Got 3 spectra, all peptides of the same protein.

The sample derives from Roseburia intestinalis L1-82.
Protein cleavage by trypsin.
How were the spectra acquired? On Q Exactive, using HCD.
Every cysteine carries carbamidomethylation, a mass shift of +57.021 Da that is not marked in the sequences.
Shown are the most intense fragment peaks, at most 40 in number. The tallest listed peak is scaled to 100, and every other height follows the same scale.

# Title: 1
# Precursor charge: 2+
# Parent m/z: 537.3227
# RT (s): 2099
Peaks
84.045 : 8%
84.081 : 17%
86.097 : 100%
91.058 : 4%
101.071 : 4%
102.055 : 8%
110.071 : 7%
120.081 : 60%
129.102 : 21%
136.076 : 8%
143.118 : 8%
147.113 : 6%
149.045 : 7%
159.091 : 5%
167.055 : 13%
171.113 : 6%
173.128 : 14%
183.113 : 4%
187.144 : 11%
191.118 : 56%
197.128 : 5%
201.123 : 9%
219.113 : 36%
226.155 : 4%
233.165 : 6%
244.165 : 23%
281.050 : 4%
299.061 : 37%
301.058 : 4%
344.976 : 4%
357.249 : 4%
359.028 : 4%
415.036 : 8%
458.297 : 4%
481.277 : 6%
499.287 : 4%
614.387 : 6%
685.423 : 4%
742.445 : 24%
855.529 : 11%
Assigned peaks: 86.10 Imm-L/I, 120.08 Imm-F, 191.12 a(2), 219.11 b(2), 742.45 y(8), 244.17 y(2), 129.10 y(1)-H2O, 84.08 Imm-K-NH3, 173.13 internal VT-CO, 855.53 y(9), 201.12 internal VT, 143.12 internal LG-CO, 614.39 y(6), 147.11 y(1), 171.11 internal LG, 183.11 internal VT-H2O, 458.30 y(4), 685.42 y(7), 226.16 y(2)-H2O, 357.25 y(3)
Peptide candidates: {"AFLGAGVTLPK": "high, 99%"}

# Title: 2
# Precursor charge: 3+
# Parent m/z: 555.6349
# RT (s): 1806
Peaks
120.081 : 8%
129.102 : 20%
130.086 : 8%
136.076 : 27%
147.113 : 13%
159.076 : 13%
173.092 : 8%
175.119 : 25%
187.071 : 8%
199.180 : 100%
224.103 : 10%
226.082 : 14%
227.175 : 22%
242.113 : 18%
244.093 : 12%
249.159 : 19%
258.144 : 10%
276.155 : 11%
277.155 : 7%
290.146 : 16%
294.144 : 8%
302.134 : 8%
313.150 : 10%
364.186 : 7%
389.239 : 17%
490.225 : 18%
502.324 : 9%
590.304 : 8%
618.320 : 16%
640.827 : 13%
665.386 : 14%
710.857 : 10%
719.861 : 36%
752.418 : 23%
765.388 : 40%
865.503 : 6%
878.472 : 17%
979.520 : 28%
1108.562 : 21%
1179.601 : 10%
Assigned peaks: 199.18 a(2), 765.39 y(6), 719.86 y(13)++, 979.52 y(8), 175.12 y(1), 227.18 b(2), 1108.56 y(9), 490.23 y(4), 878.47 y(7), 618.32 y(5), 290.15 y(2), 159.08 internal GT, 640.83 y(11)++, 710.86 y(13)-H2O++, 1179.60 y(10), 173.09 internal TA, 120.08 Imm-F, 590.30 y(10)++, 302.13 internal TAE
Peptide candidates: {"LIGTTAETIFKAEDR": "high, 99%"}
Apparently also in the isolation window: ENLSYILEK [z=2] - 147.11 y(1), 244.09 b(2), 276.16 y(2), 389.24 y(3), 502.32 y(4), 665.39 y(5), 752.42 y(6), 865.50 y(7)

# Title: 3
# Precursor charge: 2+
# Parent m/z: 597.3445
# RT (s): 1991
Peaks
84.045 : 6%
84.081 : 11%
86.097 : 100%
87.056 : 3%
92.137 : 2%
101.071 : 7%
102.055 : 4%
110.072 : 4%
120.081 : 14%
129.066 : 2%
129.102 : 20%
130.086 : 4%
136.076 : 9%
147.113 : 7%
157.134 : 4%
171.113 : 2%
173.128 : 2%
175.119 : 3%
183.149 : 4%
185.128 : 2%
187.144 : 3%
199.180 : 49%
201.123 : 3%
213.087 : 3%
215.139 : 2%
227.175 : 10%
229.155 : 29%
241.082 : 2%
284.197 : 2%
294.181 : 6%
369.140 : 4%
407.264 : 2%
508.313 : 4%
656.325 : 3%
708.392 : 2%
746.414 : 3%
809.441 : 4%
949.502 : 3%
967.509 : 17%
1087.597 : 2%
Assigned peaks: 86.10 Imm-L/I, 199.18 a(2), 129.10 y(1)-H2O, 967.51 y(9), 120.08 Imm-F, 84.08 Imm-K-NH3, 227.18 b(2), 147.11 y(1), 84.05 Imm-E-H2O, 294.18 y(2), 130.09 y(1)-NH3, 102.06 Imm-E, 809.44 y(7), 508.31 y(4), 187.14 internal TI-CO, 949.50 y(9)-H2O, 708.39 y(6), 407.26 y(3), 284.20 b(3), 171.11 internal IG, 215.14 internal TI
Peptide candidates: {"LIGTTAETIFK": "high, 99%"}

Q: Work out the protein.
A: Carbamoyl phosphate synthase large chain (carB, C7G587).

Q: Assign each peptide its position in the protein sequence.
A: LIGTTAETIFK (115-125), LIGTTAETIFKAEDR (115-129), AFLGAGVTLPK (925-935).

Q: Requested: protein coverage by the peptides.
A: They cover 2% of the protein, 26 of its 1068 residues.